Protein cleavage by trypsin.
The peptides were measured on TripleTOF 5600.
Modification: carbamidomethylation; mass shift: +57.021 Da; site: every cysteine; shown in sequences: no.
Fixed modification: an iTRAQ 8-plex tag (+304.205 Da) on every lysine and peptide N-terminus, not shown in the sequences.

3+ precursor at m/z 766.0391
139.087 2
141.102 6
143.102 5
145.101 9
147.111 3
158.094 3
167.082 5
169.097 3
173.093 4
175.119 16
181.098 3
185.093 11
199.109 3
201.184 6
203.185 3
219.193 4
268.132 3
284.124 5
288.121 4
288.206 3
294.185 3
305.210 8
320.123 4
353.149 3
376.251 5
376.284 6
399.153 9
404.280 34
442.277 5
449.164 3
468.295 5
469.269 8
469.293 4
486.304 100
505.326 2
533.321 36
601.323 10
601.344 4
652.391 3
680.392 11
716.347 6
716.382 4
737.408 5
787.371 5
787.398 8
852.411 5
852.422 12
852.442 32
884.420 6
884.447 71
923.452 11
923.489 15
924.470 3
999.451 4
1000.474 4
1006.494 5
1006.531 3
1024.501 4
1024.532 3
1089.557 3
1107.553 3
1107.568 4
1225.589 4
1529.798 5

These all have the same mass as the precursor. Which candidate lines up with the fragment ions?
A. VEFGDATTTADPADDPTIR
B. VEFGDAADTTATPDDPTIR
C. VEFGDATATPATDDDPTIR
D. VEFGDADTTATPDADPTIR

A (VEFGDATTTADPADDPTIR).

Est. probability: 0.99
Peak assignments:
175.119 y1
288.206 y2
486.304 y4
601.323 y5
716.347 y6
787.398 y7
884.447 y8
404.280 b1
533.321 b2
680.392 b3
737.408 b4
852.442 b5
923.489 b6
1024.532 b7
158.094 y1-NH3
468.295 y4-H2O
469.269 y4-NH3
1006.531 b7-H2O
1107.568 b8-H2O
376.284 a1
505.326 a2
652.391 a3
141.102 int(PA-CO)
169.097 int(PA)
173.093 int(AT)
181.098 int(PT-H2O)
199.109 int(PT)
284.124 int(ADP)
288.121 int(DAT)
320.123 int(FGD)
399.153 int(DPAD)
449.164 int(EFGD)
305.210 intact tag